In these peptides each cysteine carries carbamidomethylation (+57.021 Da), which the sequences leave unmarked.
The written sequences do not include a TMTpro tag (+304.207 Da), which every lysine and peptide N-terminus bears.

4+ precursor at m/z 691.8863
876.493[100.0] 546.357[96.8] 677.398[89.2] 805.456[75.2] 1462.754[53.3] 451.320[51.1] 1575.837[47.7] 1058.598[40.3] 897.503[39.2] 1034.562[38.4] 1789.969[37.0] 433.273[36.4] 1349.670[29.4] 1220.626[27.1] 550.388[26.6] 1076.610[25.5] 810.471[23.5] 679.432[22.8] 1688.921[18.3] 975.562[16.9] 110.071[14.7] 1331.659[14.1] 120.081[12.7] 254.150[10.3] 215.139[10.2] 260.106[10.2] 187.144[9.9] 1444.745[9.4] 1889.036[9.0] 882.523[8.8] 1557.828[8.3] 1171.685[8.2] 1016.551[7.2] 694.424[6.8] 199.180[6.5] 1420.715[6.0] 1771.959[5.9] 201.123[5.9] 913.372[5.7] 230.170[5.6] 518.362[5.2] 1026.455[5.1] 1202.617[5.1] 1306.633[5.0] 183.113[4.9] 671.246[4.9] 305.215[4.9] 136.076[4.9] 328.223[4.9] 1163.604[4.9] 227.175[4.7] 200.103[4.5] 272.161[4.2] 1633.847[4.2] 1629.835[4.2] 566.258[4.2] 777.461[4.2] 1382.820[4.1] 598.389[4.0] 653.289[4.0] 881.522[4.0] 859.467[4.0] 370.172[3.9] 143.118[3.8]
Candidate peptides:
- QIMQAVTLILEGEHSMEVK (confidence 99%)
Calculated mass: 2763.5160 Da | Precursor error: +0.0 ppm | Order taken from the database: none
Ions assigned: 110.071 [immonium H], 183.113 [int VT-18], 187.144 [int TL-28], 199.180 [int LI-28], 200.103 [int QA], 201.123 [int VT], 215.139 [int TL], 227.175 [int LI], 254.150 [int AVT-18], 260.106 [int MQ], 272.161 [int AVT], 305.215 [tag ion], 328.223 [int TLI], 433.273 [b1], 451.320 [y1], 518.362 [a2], 546.357 [b2], 550.388 [y2], 677.398 [b3], 679.432 [y3], 777.461 [a4], 805.456 [b4], 810.471 [y4], 859.467 [b5-17], 876.493 [b5], 897.503 [y5], 975.562 [b6], 1016.551 [y6-18], 1034.562 [y6], 1058.598 [b7-18], 1076.610 [b7], 1163.604 [y7], 1171.685 [b8-18], 1202.617 [y8-18], 1220.626 [y8], 1331.659 [y9-18], 1349.670 [y9], 1444.745 [y10-18], 1462.754 [y10], 1557.828 [y11-18], 1575.837 [y11], 1688.921 [y12], 1771.959 [y13-18], 1789.969 [y13], 1889.036 [y14]

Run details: This sample is of Rattus norvegicus origin. The sample was digested using trypsin. Spectra from Q Exactive HF.